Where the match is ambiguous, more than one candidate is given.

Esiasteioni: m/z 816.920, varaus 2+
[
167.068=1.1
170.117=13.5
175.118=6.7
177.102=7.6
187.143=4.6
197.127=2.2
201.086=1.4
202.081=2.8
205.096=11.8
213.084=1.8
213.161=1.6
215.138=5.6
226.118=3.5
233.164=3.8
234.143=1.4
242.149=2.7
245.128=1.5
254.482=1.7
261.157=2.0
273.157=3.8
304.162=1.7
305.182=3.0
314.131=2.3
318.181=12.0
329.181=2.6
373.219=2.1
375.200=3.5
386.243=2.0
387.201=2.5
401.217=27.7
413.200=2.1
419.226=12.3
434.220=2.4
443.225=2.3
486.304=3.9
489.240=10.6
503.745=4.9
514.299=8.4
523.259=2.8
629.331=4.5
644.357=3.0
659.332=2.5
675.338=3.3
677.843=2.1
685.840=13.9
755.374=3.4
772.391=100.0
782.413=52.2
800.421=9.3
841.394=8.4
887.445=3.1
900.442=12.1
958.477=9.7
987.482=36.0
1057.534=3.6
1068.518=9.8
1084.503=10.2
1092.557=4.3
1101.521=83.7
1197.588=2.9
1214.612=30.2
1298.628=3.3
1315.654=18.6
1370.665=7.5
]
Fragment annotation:
175.12 y1+ +R
304.16 y2+ +E
375.20 y3+ +A
489.24 y4+ +N
675.34 y6+ +SV
772.39 y7+ +P
900.44 y8+ +Q
987.48 y9+ +S
1101.52 y10+ +N
1214.61 y11+ +I
1315.65 y12+ +T
205.10 b2+ +GF
318.18 b3+ +L
419.23 b4+ +T
755.37 y7-NH3+
1084.50 y10-NH3+
1197.59 y11-NH3+
1298.63 y12-NH3+
401.22 b4-H2O+
514.30 b5-H2O+
629.33 b6-NH3+
177.10 a2+
187.14 LT-CO internal
197.13 LT-H2O internal
201.09 AE internal
202.08 NS internal
215.14 LT internal
226.12 QP internal
233.16 FL-CO internal
261.16 FL internal
329.18 TIN internal
443.23 INSQ internal
Potential peptides:
#1 GFLTINSQPSVNAER [0.99]
Chemical formula: C70H113N21O24
Theoretical neutral mass: 1631.8267 Da
Bond coverage: 12 of 14
Measured neutral mass: 1631.825 Da
Order taken from the database: G1-F2, S10-V11

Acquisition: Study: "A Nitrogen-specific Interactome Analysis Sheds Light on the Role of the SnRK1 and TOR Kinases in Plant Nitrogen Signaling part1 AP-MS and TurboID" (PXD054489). The biological source of the sample is Arabidopsis thaliana. The sample: strain: PSB-D cell culture; material: cell suspension culture cells. The protein sample was treated with trypsin for digestion. Mass spectrometer: Q Exactive.